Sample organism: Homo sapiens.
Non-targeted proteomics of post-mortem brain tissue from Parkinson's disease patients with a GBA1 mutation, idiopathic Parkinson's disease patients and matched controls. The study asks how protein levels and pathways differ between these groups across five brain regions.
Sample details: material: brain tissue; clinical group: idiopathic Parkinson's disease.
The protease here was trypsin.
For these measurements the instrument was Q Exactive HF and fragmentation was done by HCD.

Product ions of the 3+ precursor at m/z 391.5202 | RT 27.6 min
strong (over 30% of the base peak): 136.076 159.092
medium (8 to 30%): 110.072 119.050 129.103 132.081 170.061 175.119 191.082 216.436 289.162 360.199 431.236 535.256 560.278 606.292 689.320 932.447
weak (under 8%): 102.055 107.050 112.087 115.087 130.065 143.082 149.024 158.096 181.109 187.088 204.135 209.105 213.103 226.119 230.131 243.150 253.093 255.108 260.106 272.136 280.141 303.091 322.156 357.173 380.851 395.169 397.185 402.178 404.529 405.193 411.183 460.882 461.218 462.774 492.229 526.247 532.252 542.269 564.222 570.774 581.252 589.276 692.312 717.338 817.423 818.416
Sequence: YRPDGQHDGK (confidence 30%)
Fragment assignments: 110.072 -> imm H | 112.087 -> imm R-NH3 | 129.103 -> y1-H2O | 136.076 -> imm Y | 204.135 -> y2 | 532.252 -> b4 | 589.276 -> b5 | 717.338 -> b6